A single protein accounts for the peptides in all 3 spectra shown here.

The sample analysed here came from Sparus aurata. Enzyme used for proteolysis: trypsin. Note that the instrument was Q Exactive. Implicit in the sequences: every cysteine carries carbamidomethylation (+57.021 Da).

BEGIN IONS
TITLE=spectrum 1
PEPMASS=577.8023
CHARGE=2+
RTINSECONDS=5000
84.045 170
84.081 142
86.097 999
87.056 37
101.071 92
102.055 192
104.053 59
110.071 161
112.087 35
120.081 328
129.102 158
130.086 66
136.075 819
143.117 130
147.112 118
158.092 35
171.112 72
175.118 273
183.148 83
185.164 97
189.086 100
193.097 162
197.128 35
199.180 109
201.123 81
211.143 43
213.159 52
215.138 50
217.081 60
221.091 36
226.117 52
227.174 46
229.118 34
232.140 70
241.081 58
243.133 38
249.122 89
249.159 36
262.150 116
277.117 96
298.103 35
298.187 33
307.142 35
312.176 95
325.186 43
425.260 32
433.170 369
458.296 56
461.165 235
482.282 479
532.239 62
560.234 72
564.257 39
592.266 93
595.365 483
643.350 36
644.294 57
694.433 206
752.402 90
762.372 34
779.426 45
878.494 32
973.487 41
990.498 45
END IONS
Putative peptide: (pyro)-QEGYVLGLHR - 99%
Peak identities: y1 at 175.118; y2 at 312.176; y3 at 425.260; y4 at 482.282; y5 at 595.365; y5²⁺ at 298.187; y6 at 694.433; b2 at 241.081; b3 at 298.103; b4 at 461.165; b5 at 560.234; y1-NH3 at 158.092; a1 at 84.045; a4 at 433.170; a5 at 532.239; internal LG-CO at 143.117; internal LG at 171.112; internal VL-CO at 185.164; internal GY-CO at 193.097; internal VL at 213.159; internal GY at 221.091; Imm-L/I at 86.097; Imm-Q at 101.071; Imm-E at 102.055; Imm-H at 110.071; Imm-R-NH3 at 112.087; Imm-Y at 136.075

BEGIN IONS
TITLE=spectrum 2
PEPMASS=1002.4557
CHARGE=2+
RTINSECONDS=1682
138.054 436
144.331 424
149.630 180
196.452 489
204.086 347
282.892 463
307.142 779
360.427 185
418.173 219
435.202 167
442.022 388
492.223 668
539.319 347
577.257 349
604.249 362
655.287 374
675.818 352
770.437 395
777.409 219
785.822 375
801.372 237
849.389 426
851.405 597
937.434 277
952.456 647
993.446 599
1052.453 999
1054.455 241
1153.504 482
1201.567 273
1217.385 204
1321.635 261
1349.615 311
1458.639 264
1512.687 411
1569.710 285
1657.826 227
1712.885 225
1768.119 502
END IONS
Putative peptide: SCEARPVHDTPVYGQCK - 99%
Peak identities: y2 at 307.142; y3 at 435.202; y4 at 492.223; y5 at 655.287; y7 at 851.405; y8 at 952.456; b5 at 604.249; b8 at 937.434; b9 at 1052.453; b10 at 1153.504; b10²⁺ at 577.257; b12 at 1349.615; b13 at 1512.687; b14 at 1569.710; b15²⁺ at 849.389; y3-NH3 at 418.173; a12 at 1321.635; p-H2O²⁺ at 993.446

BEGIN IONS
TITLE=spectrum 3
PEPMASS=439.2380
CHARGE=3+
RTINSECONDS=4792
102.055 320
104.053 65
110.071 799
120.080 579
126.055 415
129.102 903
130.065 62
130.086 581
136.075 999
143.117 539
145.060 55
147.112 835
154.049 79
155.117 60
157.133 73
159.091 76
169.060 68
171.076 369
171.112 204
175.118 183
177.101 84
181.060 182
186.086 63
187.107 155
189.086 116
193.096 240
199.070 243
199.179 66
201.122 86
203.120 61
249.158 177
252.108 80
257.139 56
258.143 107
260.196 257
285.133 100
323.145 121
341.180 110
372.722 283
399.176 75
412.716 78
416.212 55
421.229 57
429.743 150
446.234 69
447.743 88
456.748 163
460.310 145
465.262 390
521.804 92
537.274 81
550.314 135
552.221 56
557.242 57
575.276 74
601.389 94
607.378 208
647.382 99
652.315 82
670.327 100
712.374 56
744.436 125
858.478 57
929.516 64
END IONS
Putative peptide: ESGLANHFSLLK - 99%
Peak identities: y1 at 147.112; y2 at 260.196; y4 at 460.310; y5 at 607.378; y6 at 744.436; y6²⁺ at 372.722; y7 at 858.478; y7²⁺ at 429.743; y8 at 929.516; y8²⁺ at 465.262; y9²⁺ at 521.804; y10²⁺ at 550.314; y1-H2O at 129.102; y1-NH3 at 130.086; y7-NH3²⁺ at 421.229; y8-NH3²⁺ at 456.748; b2-H2O at 199.070; a1 at 102.055; a2 at 189.086; internal GL-CO at 143.117; internal SG at 145.060; internal GL at 171.112; internal AN at 186.086; internal SL at 201.122; internal NH at 252.108; internal HF-CO at 257.139; internal SGL at 258.143; internal HF at 285.133; internal ANH at 323.145; internal NHF at 399.176; Imm-H at 110.071; Imm-F at 120.080

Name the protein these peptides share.
Fetuin B (LOC115591718, A0A671VS13).

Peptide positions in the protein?
QEGYVLGLHR (137-146), SCEARPVHDTPVYGQCK (183-199), ESGLANHFSLLK (260-271).

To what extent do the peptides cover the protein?
7% (39 of 592 residues).